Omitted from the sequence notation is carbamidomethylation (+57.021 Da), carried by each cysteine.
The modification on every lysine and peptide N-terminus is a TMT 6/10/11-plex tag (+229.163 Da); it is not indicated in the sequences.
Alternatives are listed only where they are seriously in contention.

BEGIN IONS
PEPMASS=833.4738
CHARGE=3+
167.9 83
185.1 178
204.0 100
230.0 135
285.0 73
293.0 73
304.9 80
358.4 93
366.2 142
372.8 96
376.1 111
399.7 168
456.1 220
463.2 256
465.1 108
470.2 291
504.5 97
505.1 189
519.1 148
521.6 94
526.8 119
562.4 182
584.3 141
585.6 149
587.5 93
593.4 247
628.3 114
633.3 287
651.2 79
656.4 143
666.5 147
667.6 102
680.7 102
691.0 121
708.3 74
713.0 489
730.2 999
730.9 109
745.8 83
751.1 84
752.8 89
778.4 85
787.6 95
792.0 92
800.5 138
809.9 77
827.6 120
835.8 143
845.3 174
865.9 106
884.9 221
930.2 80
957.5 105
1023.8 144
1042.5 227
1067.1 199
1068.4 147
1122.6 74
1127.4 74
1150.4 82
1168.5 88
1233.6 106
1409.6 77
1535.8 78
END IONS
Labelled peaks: 376.1 = y1; 463.2 = y2; 470.2 = b5-H3PO4++; 526.8 = b6-H3PO4++; 562.4 = y3; 584.3 = b7-H3PO4++; 587.5 = b1; 633.3 = y4; 730.2 = y5; 778.4 = b11-H3PO4++; 787.6 = y13++; 845.3 = y6; 884.9 = b12++ or b13-H3PO4++; 1122.6 = a6; 1233.6 = y10
Potential peptides:
  KGS[Phospho]LLIDSSTIDPAVSK	confident
PTMs: phosphorylation on S3 | Molecular formula: C99[13C]12H192N22[15N]3O36P | Mass error: -0.7 ppm | Matched intensity: 34% | Bonds covered: 9 of 16 | Source protein: 3-hydroxyisobutyrate dehydrogenase, mitochondrial (HIBADH, P31937) | Residues: 125-141 | Taxon: Homo sapiens | Precursor neutral mass: 2497.400 Da

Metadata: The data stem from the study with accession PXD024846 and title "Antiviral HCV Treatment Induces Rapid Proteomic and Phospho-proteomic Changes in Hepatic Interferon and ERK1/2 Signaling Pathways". The sample material stems from Homo sapiens. The sample: material: liver biopsy; clinical group: chronic hepatitis C virus infection; treatment: before and after direct-acting antiviral therapy mixed in TMT plex. Spectra from Orbitrap Fusion. Fragment m/z values are accurate only to about 0.5.